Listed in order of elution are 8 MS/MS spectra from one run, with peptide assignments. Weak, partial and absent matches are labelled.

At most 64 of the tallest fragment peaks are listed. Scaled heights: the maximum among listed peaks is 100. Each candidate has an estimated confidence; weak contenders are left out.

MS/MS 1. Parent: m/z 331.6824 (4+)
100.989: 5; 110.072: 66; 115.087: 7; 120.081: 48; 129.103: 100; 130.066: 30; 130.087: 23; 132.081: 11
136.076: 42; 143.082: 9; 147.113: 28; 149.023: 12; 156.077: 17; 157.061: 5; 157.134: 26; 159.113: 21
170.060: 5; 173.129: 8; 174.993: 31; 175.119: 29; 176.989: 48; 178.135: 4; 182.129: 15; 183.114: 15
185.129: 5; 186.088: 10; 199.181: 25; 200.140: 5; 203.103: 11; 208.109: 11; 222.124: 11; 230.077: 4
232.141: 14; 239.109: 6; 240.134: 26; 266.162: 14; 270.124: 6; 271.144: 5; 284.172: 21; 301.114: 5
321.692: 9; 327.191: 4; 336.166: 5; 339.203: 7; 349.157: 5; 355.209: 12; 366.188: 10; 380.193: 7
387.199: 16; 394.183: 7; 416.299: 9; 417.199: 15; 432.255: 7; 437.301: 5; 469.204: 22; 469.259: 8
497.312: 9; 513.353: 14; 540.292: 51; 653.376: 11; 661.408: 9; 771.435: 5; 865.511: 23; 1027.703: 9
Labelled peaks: 110.072: immonium H, 129.103: y1-H2O, 130.087: y1-NH3, 147.113: y1, 240.134: b2-H2O, 266.162: y2-H2O, 284.172: y2, 301.114: internal-NDA, 327.191: y6^2+, 355.209: y3, 394.183: internal-ANAH, 469.204: b4-H2O, 469.259: y4, 540.292: y5, 653.376: y6
Putative peptide: EKNDALLANAHK (99%)
Formula: C56H94N18O19
Backbone bonds with an ion: 6 of 11

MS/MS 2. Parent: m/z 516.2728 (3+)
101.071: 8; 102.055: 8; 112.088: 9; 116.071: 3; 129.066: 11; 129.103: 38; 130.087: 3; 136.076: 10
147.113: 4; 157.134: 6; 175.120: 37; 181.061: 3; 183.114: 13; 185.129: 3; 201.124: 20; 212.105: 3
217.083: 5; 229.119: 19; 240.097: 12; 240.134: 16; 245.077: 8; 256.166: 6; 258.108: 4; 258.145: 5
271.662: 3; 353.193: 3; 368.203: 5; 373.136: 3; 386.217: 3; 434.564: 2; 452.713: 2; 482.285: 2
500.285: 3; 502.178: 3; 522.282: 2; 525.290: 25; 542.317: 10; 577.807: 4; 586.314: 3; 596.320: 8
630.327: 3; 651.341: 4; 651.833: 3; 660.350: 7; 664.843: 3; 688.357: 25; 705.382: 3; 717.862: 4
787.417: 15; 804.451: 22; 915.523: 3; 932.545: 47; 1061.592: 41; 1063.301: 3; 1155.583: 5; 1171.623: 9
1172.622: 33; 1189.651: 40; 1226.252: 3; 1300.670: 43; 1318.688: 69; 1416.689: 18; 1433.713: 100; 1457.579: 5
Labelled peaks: 101.071: immonium Q, 102.055: immonium E, 112.088: immonium R-NH3, 136.076: immonium Y, 175.120: y1, 201.124: a2, 212.105: internal-PN, 217.083: internal-DE-CO, 229.119: b2, 240.097: internal-EQ-H2O, 240.134: internal-EK-H2O, 245.077: internal-DE, 258.108: internal-EQ, 258.145: internal-EK, 271.662: y4^2+, 353.193: y5^2+, 368.203: internal-PNR, 373.136: internal-DEQ, 502.178: internal-DEQE, 525.290: y4-NH3, 542.317: y4, 586.314: y9-H2O^2+, 651.341: y10-NH3^2+, 688.357: y5-NH3, 705.382: y5, 787.417: y6-NH3, 804.451: y6, 915.523: y7-NH3, 932.545: y7, 1061.592: y8, 1171.623: y9-H2O, 1172.622: y9-NH3, 1189.651: y9, 1300.670: y10-H2O, 1318.688: y10, 1416.689: y11-NH3, 1433.713: y11
Putative peptide: LDEQEKVYPNRR (99%)
Formula: C66H107N21O22
Backbone bonds with an ion: 9 of 11

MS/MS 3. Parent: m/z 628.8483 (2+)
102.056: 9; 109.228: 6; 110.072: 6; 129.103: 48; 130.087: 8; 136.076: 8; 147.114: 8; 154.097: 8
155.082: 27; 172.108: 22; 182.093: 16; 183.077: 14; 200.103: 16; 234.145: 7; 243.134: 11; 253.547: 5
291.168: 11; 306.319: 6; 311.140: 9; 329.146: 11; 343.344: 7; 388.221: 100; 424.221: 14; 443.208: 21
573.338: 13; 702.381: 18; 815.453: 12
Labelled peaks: 102.056: immonium E, 129.103: y1-H2O, 130.087: y1-NH3, 147.114: y1, 155.082: internal-PG, 172.108: a2, 182.093: b2-H2O, 183.077: b2-NH3, 200.103: b2, 234.145: y2, 243.134: internal-EL, 291.168: y3, 311.140: b3-H2O, 329.146: b3, 388.221: y4, 424.221: b4-H2O, 573.338: y6, 702.381: y7
Putative peptide: QAELLEGKPGSK (99%)
Formula: C54H93N15O19
Backbone bonds with an ion: 8 of 11

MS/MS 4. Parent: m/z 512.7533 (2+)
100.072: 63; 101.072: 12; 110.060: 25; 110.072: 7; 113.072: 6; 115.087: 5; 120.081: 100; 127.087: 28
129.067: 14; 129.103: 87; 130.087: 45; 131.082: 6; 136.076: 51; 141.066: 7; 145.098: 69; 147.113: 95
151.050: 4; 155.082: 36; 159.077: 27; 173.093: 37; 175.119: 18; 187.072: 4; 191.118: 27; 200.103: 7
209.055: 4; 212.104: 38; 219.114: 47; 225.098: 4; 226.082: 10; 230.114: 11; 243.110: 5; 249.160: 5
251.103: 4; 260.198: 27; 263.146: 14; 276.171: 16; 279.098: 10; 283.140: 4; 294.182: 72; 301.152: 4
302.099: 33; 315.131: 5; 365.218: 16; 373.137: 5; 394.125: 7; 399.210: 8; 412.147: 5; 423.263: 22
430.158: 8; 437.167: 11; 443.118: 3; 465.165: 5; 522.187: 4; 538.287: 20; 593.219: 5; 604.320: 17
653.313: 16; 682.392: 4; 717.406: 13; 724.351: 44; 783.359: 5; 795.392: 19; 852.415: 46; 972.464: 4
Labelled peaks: 101.072: internal-GA-CO, 129.067: internal-GA, 129.103: y1-H2O, 130.087: y1-NH3, 131.082: internal-TG-CO, 136.076: immonium Y, 141.066: internal-TG-H2O, 145.098: a2, 147.113: y1, 155.082: b2-H2O, 159.077: internal-TG, 173.093: b2, 187.072: internal-AD, 200.103: internal-GAA, 212.104: b3-H2O, 230.114: b3, 251.103: internal-DY-CO, 260.198: y2, 279.098: internal-DY, 283.140: b4-H2O, 301.152: b4, 302.099: internal-ADD, 315.131: internal-GAAD, 373.137: internal-AADD, 394.125: internal-DDY, 423.263: y3, 465.165: internal-ADDY, 538.287: y4, 653.313: y5, 724.351: y6, 795.392: y7, 852.415: y8
Putative peptide: ATGAADDYLK (99%)
Formula: C44H69N11O17
Backbone bonds with an ion: 8 of 9

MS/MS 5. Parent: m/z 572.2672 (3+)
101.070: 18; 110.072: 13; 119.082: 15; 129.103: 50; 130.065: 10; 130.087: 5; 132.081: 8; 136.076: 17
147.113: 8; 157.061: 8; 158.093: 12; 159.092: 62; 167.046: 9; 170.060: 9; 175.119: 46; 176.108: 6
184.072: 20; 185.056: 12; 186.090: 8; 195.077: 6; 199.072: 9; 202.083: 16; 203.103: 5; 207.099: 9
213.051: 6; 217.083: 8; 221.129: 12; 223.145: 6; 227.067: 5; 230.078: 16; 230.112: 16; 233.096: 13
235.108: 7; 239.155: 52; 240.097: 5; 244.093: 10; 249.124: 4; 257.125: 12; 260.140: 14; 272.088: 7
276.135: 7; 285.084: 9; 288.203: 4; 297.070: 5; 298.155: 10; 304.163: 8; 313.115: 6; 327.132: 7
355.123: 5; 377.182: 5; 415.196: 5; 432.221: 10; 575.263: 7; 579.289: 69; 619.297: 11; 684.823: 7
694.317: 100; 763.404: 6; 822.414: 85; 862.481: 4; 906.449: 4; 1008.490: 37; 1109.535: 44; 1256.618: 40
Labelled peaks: 101.070: immonium Q, 158.093: y1-NH3, 159.092: immonium W, 175.119: y1, 199.072: internal-DT-H2O, 202.083: a2, 213.051: b2-NH3, 217.083: internal-DT, 221.129: internal-FT-CO, 230.078: b2, 230.112: internal-TQ, 249.124: internal-FT, 276.135: internal-QF, 304.163: y2, 313.115: b3-H2O, 377.182: internal-TQF, 415.196: y3-NH3, 432.221: y3, 579.289: y4, 694.317: y5, 822.414: y6, 1008.490: y7, 1109.535: y8, 1256.618: y9
Putative peptide: NDTQFTWKDFQER (99%)
Formula: C76H107N21O25
Backbone bonds with an ion: 10 of 12

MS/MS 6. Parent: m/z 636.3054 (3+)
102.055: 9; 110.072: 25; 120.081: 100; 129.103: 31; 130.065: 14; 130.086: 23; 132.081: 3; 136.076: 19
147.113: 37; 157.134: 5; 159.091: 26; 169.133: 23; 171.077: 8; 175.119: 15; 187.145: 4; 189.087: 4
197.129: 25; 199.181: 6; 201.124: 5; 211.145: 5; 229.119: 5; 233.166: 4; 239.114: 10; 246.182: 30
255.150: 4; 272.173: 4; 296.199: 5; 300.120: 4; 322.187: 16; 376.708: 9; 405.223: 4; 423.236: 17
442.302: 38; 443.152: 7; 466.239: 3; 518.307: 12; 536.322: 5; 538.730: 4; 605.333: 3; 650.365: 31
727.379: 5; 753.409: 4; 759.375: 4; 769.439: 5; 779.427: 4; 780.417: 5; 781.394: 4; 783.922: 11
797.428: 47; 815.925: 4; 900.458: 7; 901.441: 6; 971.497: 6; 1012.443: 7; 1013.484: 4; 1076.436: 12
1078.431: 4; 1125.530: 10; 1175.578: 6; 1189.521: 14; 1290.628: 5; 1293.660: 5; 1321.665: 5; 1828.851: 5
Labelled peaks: 102.055: immonium E, 120.081: immonium F, 136.076: immonium Y, 159.091: immonium W, 171.077: b2-H2O, 175.119: y1, 189.087: b2, 300.120: b3-H2O, 900.458: y7, 971.497: y8, 1175.578: y10
Putative peptide: TSEWLDGFASAFYEKR (90%)
Formula: C88H123N21O27
Backbone bonds with an ion: 5 of 15
Further peaks fit a co-eluting peptide: AIHTLNFILDEM[+15.9949]DRNWLPVVK/4 at m/z 635.84, with 147.113: y1, 246.182: y2, 322.187: b3, 423.236: b4, 442.302: y4, 536.322: b5, 650.365: b6, 797.428: b7

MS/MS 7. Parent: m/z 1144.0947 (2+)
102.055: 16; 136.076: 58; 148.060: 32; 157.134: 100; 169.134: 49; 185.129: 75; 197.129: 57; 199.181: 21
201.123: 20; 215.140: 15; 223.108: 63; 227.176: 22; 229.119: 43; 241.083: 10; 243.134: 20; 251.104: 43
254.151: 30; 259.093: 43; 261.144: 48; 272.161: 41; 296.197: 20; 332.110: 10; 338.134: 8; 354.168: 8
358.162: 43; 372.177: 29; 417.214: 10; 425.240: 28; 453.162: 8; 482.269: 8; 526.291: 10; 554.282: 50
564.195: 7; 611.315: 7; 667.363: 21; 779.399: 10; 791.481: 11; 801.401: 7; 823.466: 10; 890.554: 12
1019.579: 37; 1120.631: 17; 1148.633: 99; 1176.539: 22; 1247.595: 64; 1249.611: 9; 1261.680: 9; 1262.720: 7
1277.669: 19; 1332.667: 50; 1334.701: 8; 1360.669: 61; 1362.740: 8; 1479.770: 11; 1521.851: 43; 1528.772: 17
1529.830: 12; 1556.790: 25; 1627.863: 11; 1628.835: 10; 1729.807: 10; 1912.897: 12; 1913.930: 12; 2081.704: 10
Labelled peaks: 102.055: immonium E, 136.076: immonium Y, 148.060: y1, 157.134: a2, 185.129: b2, 243.134: y2-H2O, 254.151: b3-H2O, 261.144: y2, 272.161: b3, 296.197: internal-PVV, 332.110: internal-SDE, 338.134: internal-SYS, 354.168: internal-EEI-H2O, 358.162: internal-VEE, 372.177: internal-EEI, 417.214: b4-H2O, 425.240: internal-PVVE, 453.162: internal-SYSD, 482.269: internal-PVER, 554.282: internal-PVVEE, 667.363: internal-PVVEEI, 1247.595: b11, 1360.669: b12, 1521.851: y13, 1556.790: b14, 1913.930: b17
Putative peptide: AISYSDEPVERIPVVEEILE (90%)
Formula: C102H163N23O36
Backbone bonds with an ion: 9 of 19

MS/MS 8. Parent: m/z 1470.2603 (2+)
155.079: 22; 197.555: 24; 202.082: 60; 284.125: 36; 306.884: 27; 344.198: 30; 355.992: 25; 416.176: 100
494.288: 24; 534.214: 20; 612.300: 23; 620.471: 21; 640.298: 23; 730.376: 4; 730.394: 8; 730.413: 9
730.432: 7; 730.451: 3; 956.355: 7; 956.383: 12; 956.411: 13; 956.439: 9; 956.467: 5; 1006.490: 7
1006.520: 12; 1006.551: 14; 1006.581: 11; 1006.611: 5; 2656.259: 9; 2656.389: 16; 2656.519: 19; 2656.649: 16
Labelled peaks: 202.082: b2, 284.125: internal-PAD, 416.176: b4, 640.298: internal-PADVEQ, 730.413: y7, 1006.551: y9
Putative peptide: NSDVVFTIVGYPADVEQVYLGENGLIK (60%); alternatively another sequence or form (40%)

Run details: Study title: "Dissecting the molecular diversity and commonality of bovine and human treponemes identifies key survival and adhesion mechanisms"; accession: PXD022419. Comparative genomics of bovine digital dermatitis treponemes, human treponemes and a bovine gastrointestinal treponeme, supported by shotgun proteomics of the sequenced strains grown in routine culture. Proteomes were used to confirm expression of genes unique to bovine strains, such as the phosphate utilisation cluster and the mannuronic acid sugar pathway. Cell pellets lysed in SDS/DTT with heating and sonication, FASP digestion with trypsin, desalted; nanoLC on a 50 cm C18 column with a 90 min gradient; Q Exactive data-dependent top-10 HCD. Proteins were proteolysed with trypsin. Source instrument: Q Exactive.